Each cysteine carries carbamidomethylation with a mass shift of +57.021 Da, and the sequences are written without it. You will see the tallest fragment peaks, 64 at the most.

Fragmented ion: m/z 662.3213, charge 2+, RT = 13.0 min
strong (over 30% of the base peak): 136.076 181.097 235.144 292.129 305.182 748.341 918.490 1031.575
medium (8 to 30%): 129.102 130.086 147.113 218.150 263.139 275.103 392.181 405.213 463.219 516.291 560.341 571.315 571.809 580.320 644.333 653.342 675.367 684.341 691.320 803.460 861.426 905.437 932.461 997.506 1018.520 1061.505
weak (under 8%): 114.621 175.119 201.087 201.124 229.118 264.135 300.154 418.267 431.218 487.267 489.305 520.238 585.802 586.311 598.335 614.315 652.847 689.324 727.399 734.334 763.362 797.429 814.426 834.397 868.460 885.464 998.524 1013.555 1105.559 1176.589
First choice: YVEAIGGM(ox)SPQR
Posterior probability: 99%
Mods: oxidation on M8; Chemical formula: C56H90N16O19S; Theoretical neutral mass: 1322.6289 Da; Error: -0.6 ppm; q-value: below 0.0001; Order not fixed by the main ion series: Y1-V2, G7-M8, S9-Q11
Assigned peaks: y1 at 175.119, y4 at 487.267, y6 at 691.320, y7 at 748.341, y8 at 861.426, y8++ at 431.218, y9 at 932.461, y10 at 1061.505, b2 at 263.139, b3 at 392.181, b4 at 463.219, y7-CH4SO at 684.341, y8-CH4SO at 797.429, y9-CH4SO at 868.460, y10-CH4SO at 997.506, a2 at 235.144, int(VEA) at 300.154, immonium Y at 136.076
Likely also present: YQLDKDAAISAK/2 at m/z 661.85, with y1 at 147.113, y2 at 218.150, b2 at 292.129, y3 at 305.182, b3 at 405.213, y4 at 418.267, y5 at 489.305, b4 at 520.238, y6 at 560.341, y7 at 675.367, b6 at 763.362, y8 at 803.460, b7 at 834.397, b8 at 905.437, y9 at 918.490, b9 at 1018.520, y10 at 1031.575, b10 at 1105.559, b11 at 1176.589

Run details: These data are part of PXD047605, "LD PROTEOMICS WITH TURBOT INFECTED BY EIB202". Taxon: Scophthalmus maximus. Sample conditions: material: liver lipid droplets; time: 48 hours post-injection; treatment: PBS injection (control). Protease for the digest: trypsin. Fragmentation by HCD; spectra measured on Q Exactive HF.